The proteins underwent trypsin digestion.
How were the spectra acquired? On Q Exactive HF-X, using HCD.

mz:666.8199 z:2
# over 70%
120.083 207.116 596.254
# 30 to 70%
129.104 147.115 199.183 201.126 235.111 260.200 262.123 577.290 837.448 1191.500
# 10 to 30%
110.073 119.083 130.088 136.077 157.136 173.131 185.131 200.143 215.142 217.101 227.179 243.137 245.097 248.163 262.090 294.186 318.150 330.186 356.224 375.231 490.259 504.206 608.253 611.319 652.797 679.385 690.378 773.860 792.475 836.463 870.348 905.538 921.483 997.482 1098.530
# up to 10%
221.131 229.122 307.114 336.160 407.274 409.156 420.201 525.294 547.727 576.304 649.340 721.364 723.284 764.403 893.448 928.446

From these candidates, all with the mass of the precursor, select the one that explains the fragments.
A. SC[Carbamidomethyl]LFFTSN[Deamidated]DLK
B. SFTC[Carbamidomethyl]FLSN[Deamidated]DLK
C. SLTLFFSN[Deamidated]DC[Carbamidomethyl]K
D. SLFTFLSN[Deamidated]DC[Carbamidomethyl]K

B, namely SFTC[Carbamidomethyl]FLSN[Deamidated]DLK. Matching b and y ions: 5 for A, 11 for B, 2 for C and 2 for D.

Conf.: near certain
Ions assigned: 120.083 [immonium F]; 129.104 [y1-H2O+]; 130.088 [y1-NH3+]; 147.115 [y1+]; 207.116 [a2+]; 217.101 [b2-H2O+]; 235.111 [b2+]; 260.200 [y2+]; 318.150 [b3-H2O+]; 336.160 [b3+]; 375.231 [y3+]; 490.259 [y4+]; 577.290 [y5+]; 690.378 [y6+]; 837.448 [y7+]; 997.482 [y8+]; 1098.530 [y9+]